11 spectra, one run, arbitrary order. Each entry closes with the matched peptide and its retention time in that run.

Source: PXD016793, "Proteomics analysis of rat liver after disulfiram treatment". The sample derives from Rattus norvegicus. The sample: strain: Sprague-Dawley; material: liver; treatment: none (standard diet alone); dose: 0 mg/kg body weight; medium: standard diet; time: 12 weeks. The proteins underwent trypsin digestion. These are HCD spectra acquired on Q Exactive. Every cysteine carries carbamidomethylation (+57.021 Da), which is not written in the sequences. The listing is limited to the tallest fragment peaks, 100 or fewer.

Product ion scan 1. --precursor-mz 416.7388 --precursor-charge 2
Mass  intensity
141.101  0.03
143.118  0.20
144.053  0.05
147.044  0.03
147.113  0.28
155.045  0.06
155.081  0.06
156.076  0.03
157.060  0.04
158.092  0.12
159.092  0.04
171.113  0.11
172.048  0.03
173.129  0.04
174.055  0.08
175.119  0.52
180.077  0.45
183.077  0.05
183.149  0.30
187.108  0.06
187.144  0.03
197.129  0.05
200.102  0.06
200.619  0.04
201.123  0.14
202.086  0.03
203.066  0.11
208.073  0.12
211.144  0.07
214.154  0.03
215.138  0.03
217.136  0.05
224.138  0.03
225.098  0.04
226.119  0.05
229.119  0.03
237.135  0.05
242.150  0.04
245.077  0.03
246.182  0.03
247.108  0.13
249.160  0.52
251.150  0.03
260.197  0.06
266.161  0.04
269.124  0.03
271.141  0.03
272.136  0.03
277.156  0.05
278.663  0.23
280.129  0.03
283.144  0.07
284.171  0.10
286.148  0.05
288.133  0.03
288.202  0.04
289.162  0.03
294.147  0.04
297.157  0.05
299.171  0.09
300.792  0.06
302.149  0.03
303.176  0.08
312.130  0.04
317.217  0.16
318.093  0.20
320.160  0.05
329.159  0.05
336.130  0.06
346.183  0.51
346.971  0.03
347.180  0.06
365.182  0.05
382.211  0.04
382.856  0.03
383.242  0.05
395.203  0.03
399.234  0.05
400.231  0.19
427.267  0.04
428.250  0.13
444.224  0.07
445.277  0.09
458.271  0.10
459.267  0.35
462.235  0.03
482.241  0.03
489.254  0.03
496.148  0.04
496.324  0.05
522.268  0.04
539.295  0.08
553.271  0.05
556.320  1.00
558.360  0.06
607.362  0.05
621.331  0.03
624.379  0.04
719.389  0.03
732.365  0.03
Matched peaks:
175.119  y1 +R
289.162  y2 +N
346.183  y3 +G
459.267  y4 +I
556.320  y5 +P
278.663  y5++
719.389  y6 +Y
277.156  b2 +LY
158.092  y1-NH3
272.136  y2-NH3
329.159  y3-NH3
539.295  y5-NH3
249.160  a2
382.211  int(PIGN)
Top candidate: LYPIGNR
Assignment confidence: high, 99%
RT (min): 56.9

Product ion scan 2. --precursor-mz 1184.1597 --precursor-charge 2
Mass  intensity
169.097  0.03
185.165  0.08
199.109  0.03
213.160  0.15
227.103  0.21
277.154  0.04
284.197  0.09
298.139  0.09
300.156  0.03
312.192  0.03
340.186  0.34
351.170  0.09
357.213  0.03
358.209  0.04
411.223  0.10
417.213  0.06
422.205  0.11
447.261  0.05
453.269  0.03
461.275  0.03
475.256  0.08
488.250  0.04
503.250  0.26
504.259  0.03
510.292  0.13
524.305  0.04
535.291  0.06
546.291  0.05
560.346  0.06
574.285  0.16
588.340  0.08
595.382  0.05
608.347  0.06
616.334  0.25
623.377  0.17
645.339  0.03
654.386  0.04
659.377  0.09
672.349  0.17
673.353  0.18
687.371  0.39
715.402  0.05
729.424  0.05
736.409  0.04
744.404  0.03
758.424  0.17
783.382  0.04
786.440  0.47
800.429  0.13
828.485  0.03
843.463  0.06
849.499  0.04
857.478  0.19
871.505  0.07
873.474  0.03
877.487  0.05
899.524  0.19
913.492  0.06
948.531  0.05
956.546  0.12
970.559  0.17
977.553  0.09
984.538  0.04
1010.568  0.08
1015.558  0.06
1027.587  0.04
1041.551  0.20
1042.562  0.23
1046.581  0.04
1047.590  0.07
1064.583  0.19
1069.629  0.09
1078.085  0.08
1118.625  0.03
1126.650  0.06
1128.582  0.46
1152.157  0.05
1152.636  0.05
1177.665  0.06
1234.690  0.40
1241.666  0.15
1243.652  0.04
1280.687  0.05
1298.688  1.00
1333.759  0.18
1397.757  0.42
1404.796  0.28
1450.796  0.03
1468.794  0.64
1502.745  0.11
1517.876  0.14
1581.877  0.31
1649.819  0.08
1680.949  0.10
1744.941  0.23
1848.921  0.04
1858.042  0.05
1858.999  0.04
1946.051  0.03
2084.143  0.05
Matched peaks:
351.170  y3 +GM[Oxidation]K
422.205  y4 +A
535.291  y5 +L
672.349  y6 +H
913.492  y8 +IQ
984.538  y9 +A
1041.551  y10 +G
1128.582  y11 +S
1241.666  y12 +I
1298.688  y13 +G
1397.757  y14 +V
1468.794  y15 +A
1581.877  y16 +I
1744.941  y17 +Y
1042.562  y20++ +PEL
1078.085  y21++ +A
213.160  b2 +IV
284.197  b3 +A
510.292  b5 +PE
623.377  b6 +L
786.440  b7 +Y
899.524  b8 +I
970.559  b9 +A
1069.629  b10 +V
1126.650  b11 +G
358.209  y4-CH4SO
608.347  y6-CH4SO
736.409  y7-CH4SO
783.382  y7-NH3
849.499  y8-CH4SO
977.553  y10-CH4SO
1064.583  y11-CH4SO
1177.665  y12-CH4SO
1234.690  y13-CH4SO
1280.687  y13-H2O
1333.759  y14-CH4SO
1404.796  y15-CH4SO
1450.796  y15-H2O
1517.876  y16-CH4SO
1680.949  y17-CH4SO
1010.568  y20-CH4SO++
185.165  a2
595.382  a6
1152.157  prec-CH4SO++
169.097  int(AP)
199.109  int(PE-CO)
227.103  int(PE)
277.154  int(LY)
298.139  int(APE)
340.186  int(PEL)
357.213  int(VGIS)
411.223  int(APEL)
447.261  int(YIAV)
461.275  int(LYIA)
503.250  int(PELY)
616.334  int(PELYI)
687.371  int(PELYIA)
Top candidate: IVAPELYIAVGISGAIQHLAGM[Oxidation]K
Assignment confidence: high, 99%
RT (min): 136.0

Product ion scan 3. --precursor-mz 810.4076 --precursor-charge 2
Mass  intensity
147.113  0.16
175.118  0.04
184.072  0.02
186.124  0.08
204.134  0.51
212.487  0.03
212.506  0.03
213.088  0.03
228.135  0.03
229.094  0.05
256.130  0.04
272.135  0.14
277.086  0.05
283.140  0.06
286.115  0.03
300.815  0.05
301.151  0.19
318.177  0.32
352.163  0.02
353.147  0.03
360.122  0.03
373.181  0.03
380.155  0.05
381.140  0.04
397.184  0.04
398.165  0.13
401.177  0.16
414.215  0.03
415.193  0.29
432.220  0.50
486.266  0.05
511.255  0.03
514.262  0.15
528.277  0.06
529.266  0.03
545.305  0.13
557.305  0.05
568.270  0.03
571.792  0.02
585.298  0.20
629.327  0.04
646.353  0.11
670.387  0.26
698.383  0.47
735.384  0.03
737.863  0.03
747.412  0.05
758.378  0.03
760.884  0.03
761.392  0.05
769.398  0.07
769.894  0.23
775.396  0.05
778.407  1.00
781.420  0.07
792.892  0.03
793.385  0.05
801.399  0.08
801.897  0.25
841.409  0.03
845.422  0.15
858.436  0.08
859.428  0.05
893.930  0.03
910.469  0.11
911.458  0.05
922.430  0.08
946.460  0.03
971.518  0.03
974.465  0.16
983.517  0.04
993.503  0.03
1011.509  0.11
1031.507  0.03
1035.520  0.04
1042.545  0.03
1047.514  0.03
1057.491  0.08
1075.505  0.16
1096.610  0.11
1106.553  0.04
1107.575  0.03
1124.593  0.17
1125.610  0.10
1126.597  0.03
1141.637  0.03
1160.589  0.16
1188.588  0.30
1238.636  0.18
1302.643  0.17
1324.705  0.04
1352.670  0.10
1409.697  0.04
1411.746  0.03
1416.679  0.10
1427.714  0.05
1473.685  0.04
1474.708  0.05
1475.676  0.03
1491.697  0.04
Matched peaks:
147.113  y1 +K
204.134  y2 +G
318.177  y3 +N
432.220  y4 +N
545.305  y5 +I
646.353  y6 +T
775.396  y7 +E
922.430  y8 +M[Oxidation]
1035.520  y9 +I
1106.553  y10 +A
272.135  b2 +RD
401.177  b3 +E
514.262  b4 +I
585.298  b5 +A
698.383  b6 +I
845.422  b7 +M[Oxidation]
974.465  b8 +E
1075.505  b9 +T
1188.588  b10 +I
1302.643  b11 +N
1416.679  b12 +N
1473.685  b13 +G
186.124  y2-H2O
301.151  y3-NH3
415.193  y4-NH3
528.277  y5-NH3
629.327  y6-NH3
858.436  y8-CH4SO
971.518  y9-CH4SO
568.270  b5-NH3
781.420  b7-CH4SO
910.469  b8-CH4SO
1011.509  b9-CH4SO
1057.491  b9-H2O
1124.593  b10-CH4SO
1238.636  b11-CH4SO
1409.697  b13-CH4SO
373.181  a3
486.266  a4
557.305  a5
670.387  a6
946.460  a8
1047.514  a9
778.407  prec-CH4SO++
801.399  prec-H2O++
801.897  prec-NH3++
228.135  int(IN)
229.094  int(NN)
277.086  int(M[Oxidation]E)
286.115  int(NNG)
Top candidate: RDEIAIM[Oxidation]ETINNGK
Assignment confidence: high, 99%
RT (min): 63.9

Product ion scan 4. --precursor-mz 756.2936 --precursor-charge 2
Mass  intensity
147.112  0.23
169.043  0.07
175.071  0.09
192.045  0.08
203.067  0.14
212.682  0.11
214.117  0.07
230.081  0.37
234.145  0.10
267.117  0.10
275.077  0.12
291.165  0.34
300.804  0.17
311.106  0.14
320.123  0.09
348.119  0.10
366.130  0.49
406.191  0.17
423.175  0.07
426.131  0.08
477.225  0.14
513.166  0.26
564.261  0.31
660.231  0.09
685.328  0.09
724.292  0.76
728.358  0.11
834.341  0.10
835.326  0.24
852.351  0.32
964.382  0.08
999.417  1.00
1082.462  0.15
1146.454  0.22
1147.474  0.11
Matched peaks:
147.112  y1 +K
234.145  y2 +S
291.165  y3 +G
406.191  y4 +D
477.225  y5 +A
564.261  y6 +S
724.292  y7 +C
852.351  y8 +Q
999.417  y9 +F
1146.454  y10 +M[Oxidation]
203.067  b2 +SD
366.130  b3 +Y
513.166  b4 +M[Oxidation]
660.231  b5 +F
834.341  y8-H2O
835.326  y8-NH3
1082.462  y10-CH4SO
348.119  b3-H2O
175.071  a2
311.106  int(YM[Oxidation])
426.131  int(DYM[Oxidation])
Top candidate: SDYM[Oxidation]FQCSADGSK
Assignment confidence: high, 99%
RT (min): 50.2

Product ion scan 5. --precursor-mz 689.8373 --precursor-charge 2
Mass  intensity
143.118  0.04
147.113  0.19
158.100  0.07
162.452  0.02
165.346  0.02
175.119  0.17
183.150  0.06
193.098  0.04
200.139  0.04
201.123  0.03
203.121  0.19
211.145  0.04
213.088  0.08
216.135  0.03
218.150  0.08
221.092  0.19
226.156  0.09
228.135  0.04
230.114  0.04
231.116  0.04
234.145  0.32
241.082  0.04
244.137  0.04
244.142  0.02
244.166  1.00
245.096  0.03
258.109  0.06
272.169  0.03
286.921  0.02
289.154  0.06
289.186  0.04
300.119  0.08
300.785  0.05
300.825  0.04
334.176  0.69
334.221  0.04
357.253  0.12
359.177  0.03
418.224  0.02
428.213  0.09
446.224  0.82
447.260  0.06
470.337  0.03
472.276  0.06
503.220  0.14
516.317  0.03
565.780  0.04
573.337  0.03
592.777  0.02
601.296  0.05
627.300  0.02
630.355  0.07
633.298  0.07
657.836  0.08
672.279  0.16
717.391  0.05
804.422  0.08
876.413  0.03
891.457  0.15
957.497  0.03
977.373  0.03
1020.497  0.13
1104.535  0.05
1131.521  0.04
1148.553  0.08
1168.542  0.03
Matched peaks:
175.119  y1 +R
516.317  y4 +LLD
573.337  y5 +G
630.355  y6 +G
717.391  y7 +S
804.422  y8 +S
891.457  y9 +S
446.224  y9++
1020.497  y10 +E
1148.553  y11 +Q
231.116  b2 +MV
359.177  b3 +Q
1131.521  y11-NH3
565.780  y11-H2O++
203.121  a2
228.135  int(GGL)
Top candidate: MVQESSSGGLLDR
Assignment confidence: high, 99%
RT (min): 62.9

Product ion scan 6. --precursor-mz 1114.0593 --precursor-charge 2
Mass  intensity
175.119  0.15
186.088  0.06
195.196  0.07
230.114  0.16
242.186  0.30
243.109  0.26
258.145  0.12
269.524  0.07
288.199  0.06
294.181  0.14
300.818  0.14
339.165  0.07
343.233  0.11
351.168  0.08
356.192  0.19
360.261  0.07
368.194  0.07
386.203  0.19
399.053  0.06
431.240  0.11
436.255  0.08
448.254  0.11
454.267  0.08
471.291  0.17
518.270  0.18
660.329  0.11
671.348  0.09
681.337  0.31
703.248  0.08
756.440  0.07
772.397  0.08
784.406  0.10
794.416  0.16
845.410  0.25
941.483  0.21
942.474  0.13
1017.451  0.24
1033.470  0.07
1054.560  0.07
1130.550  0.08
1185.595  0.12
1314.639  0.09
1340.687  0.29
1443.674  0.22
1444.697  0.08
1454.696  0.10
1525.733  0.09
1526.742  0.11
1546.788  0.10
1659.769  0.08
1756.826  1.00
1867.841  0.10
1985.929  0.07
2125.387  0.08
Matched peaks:
294.181  y2 +FK
431.240  y3 +H
518.270  y4 +S
681.337  y5 +Y
794.416  y6 +I
941.483  y7 +F
1054.560  y8 +L
1185.595  y9 +M
1314.639  y10 +E
1443.674  y11 +E
1659.769  y13 +TD
1756.826  y14 +P
1985.929  y16 +TQ
242.186  b2 +LK
343.233  b3 +T
471.291  b4 +Q
784.406  b7 +PTD
1546.788  b13
1867.841  y15-NH3
454.267  b4-NH3
230.114  int(TQ)
Top candidate: LKTQPTDEEMLFIYSHFK
Assignment confidence: high, 99%
RT (min): 117.6

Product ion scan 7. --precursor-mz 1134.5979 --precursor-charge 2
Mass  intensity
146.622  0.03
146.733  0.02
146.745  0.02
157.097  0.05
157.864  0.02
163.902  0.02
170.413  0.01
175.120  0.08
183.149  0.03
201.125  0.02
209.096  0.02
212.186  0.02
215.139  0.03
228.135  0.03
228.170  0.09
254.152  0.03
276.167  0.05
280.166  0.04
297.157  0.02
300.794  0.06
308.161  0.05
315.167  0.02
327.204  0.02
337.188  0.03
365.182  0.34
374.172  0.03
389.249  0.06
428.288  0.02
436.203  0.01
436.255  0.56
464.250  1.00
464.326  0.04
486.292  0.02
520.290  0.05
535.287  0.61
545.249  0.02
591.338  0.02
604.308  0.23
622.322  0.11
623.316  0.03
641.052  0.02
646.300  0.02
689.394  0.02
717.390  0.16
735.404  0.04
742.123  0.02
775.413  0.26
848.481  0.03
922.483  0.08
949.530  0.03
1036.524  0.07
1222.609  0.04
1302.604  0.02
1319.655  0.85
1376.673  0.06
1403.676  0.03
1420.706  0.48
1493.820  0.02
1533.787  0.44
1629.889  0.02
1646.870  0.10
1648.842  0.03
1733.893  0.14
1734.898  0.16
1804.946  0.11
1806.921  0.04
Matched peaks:
175.120  y1 +R
276.167  y2 +T
389.249  y3 +I
520.290  y4 +M
775.413  y7 +PSA
922.483  y8 +F
1036.524  y9 +N
1222.609  y10 +W
1319.655  y11 +P
1420.706  y12 +T
1533.787  y13 +I
1646.870  y14 +I
1733.893  y15 +S
1804.946  y16 +A
209.096  b2 +[Gln->pyro-Glu]-QP
308.161  b3 +V
365.182  b4 +G
464.250  b5 +V
535.287  b6 +A
622.322  b7 +S
735.404  b8 +I
848.481  b9 +I
949.530  b10 +T
1403.676  y12-NH3
604.308  b7-H2O
717.390  b8-H2O
280.166  a3
337.188  a4
436.255  a5
157.097  int(VG)
201.125  int(SI)
215.139  int(IT)
228.135  int(GVA)
254.152  int(PVG)
315.167  int(GVAS)
327.204  int(VGVA)
545.249  int(PWNF)
1734.898  y15 isotope
Top candidate: [Gln->pyro-Glu]-QPVGVASIITPWNFPSAMITR
Assignment confidence: high, 99%
RT (min): 136.8

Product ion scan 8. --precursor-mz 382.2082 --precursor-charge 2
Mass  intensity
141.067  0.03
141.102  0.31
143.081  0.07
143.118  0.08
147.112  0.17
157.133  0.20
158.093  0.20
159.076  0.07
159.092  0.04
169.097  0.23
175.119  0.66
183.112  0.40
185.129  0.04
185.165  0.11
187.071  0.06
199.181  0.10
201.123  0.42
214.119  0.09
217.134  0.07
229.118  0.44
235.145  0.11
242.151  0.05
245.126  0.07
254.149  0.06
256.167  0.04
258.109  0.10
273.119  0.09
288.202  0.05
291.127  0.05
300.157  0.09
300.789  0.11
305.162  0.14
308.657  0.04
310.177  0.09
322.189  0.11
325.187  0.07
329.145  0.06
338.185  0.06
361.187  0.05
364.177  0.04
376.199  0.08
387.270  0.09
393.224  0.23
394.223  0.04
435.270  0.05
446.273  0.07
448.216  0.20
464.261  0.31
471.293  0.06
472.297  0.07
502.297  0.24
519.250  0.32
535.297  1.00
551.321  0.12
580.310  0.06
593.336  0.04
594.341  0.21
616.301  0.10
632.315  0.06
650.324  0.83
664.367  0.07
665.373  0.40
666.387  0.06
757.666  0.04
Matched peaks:
175.119  y1 +R
322.189  y2 +F
393.224  y3 +A
464.261  y4 +A
535.297  y5 +A
650.324  y6 +D
229.118  b2 +LD
300.157  b3 +A
158.093  y1-NH3
305.162  y2-NH3
376.199  y3-NH3
632.315  y6-H2O
201.123  a2
143.081  int(AA)
159.076  int(DA-CO)
187.071  int(DA)
214.119  int(AAA)
258.109  int(DAA)
329.145  int(DAAA)
361.187  int(AAAF)
Top candidate: LDAAAFR
Assignment confidence: high, 99%
RT (min): 57.6

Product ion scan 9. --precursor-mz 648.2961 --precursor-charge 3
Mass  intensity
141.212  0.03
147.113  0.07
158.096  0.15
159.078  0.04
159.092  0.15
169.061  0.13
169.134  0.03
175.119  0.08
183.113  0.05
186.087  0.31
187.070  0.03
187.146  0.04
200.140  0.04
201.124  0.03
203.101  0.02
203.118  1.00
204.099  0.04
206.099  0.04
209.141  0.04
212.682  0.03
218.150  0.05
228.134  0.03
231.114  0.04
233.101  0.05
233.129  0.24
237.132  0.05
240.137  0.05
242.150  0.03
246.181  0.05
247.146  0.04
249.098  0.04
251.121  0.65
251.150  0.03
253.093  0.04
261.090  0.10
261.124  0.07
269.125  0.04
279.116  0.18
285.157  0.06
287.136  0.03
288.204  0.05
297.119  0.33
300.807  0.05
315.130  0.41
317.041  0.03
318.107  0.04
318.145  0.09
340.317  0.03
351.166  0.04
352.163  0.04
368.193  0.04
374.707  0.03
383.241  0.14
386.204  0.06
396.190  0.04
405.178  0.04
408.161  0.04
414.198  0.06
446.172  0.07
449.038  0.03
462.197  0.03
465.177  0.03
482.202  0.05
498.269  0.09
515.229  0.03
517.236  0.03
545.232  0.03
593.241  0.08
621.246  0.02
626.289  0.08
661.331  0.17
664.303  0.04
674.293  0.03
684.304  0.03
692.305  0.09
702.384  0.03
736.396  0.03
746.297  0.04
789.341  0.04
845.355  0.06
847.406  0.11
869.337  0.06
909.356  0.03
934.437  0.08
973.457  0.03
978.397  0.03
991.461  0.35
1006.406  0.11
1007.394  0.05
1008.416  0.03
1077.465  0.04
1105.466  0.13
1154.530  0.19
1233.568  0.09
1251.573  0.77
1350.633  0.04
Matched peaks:
147.113  y1 +K
246.181  y2 +V
383.241  y3 +H
498.269  y4 +D
661.331  y5 +Y
847.406  y6 +W
934.437  y7 +S
991.461  y8 +G
1154.530  y9 +Y
1251.573  y10 +P
626.289  y10++
1350.633  y11 +V
279.116  b2 +FM
408.161  b3 +E
465.177  b4 +G
593.241  b5 +Q
692.305  b6 +V
973.457  y8-H2O
1233.568  y10-H2O
674.293  b6-H2O
251.121  a2
285.157  int(GQV)
297.119  int(EGQ-H2O)
315.130  int(EGQ)
318.145  int(PYG)
352.163  int(DHV)
405.178  int(PYGS)
414.198  int(EGQV)
446.172  int(MEGQ)
159.092  imm W
Top candidate: FMEGQVPYGSWYDHVK
Assignment confidence: high, 99%
RT (min): 100.8

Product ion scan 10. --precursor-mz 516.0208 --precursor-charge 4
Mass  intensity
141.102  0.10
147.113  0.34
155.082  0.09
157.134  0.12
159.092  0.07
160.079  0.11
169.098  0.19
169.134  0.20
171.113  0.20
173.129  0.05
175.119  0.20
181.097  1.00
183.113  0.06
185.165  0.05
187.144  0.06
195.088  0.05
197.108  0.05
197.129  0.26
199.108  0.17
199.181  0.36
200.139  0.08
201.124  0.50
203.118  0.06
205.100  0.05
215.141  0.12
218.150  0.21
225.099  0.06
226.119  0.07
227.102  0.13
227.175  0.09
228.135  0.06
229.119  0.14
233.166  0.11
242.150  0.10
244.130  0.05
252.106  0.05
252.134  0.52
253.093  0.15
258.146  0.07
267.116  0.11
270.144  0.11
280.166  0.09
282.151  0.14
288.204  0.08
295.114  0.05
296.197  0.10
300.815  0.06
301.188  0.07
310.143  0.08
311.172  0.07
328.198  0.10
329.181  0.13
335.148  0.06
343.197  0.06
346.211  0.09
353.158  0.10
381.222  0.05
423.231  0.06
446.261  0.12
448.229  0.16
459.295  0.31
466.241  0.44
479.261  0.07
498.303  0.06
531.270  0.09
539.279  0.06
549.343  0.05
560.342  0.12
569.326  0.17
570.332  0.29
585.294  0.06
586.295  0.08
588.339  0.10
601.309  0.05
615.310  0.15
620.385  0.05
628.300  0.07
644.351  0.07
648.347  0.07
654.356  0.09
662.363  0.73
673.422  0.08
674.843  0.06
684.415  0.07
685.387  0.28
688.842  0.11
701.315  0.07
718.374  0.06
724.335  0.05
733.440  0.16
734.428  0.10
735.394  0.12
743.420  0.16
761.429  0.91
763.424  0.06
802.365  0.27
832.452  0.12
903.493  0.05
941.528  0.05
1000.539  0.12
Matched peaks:
147.113  y1 +K
218.150  y2 +A
346.211  y3 +Q
459.295  y4 +L
588.339  y5 +E
685.387  y6 +P
343.197  y6++
832.452  y7 +F
903.493  y8 +A
1000.539  y9 +P
227.175  b2 +LI
479.261  b4 +DH
531.270  b9++
615.310  b11++ +PA
688.842  b12++ +F
200.139  y2-H2O
201.124  y2-NH3
328.198  y3-H2O
329.181  y3-NH3
570.332  y5-H2O
199.181  a2
335.148  int(QSH-H2O)
353.158  int(QSH)
539.279  int(PELQA)
Top candidate: LIDHMVQSHPAFPELQAK
Assignment confidence: high, 99%
RT (min): 91.0

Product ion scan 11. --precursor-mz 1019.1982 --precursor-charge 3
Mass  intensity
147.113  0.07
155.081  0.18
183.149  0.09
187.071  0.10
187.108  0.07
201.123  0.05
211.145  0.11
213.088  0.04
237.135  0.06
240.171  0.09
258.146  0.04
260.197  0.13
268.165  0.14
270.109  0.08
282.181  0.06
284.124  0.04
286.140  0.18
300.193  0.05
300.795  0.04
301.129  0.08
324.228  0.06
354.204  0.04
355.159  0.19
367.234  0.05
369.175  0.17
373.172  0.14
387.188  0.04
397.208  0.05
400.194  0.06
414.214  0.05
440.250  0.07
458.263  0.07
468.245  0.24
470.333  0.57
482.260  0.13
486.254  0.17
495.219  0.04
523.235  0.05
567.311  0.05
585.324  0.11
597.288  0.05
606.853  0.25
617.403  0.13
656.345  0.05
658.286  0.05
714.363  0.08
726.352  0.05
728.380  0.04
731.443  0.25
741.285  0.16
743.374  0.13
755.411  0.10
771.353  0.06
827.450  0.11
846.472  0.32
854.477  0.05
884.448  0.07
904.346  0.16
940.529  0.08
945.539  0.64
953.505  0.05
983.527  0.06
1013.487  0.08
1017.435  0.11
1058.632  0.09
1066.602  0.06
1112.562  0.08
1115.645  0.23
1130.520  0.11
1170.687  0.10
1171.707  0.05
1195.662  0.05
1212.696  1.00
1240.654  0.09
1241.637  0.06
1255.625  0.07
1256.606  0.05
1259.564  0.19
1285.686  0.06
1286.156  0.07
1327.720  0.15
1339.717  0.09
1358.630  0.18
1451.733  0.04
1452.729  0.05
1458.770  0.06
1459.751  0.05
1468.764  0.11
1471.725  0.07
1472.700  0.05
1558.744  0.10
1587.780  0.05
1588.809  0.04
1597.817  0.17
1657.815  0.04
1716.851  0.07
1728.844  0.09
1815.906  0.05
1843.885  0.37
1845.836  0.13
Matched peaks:
147.113  y1 +K
260.197  y2 +L
470.333  y4 +PL
617.403  y5 +F
731.443  y6 +N
846.472  y7 +D
945.539  y8 +V
1058.632  y9 +I
1115.645  y10 +G
1212.696  y11 +P
606.853  y11++
1327.720  y12 +D
1458.770  y13 +M
1716.851  y15 +EE
1815.906  y16 +V
187.071  b2 +AD
286.140  b3 +V
373.172  b4 +S
486.254  b5 +L
585.324  b6 +V
714.363  b7 +E
827.450  b8 +L
940.529  b9 +L
1240.654  b11 +YH
1339.717  b12 +V
1468.764  b13 +E
1597.817  b14 +E
1728.844  b15 +M
1843.885  b16 +D
1195.662  y11-NH3
355.159  b4-H2O
468.245  b5-H2O
567.311  b6-H2O
258.146  a3
458.263  a5
155.081  int(PG)
183.149  int(PL-CO)
187.108  int(VS)
201.123  int(SL)
211.145  int(PL)
213.088  int(DP)
237.135  int(HV)
268.165  int(PGI)
270.109  int(DPG)
282.181  int(VSL-H2O)
300.193  int(VSL)
301.129  int(YH)
324.228  int(PLL)
367.234  int(PGIV)
414.214  int(LYH)
482.260  int(PGIVD)
495.219  int(HVEE)
Top candidate: ADVSLVELLYHVEEMDPGIVDNFPLLK
Assignment confidence: high, 99%
RT (min): 136.4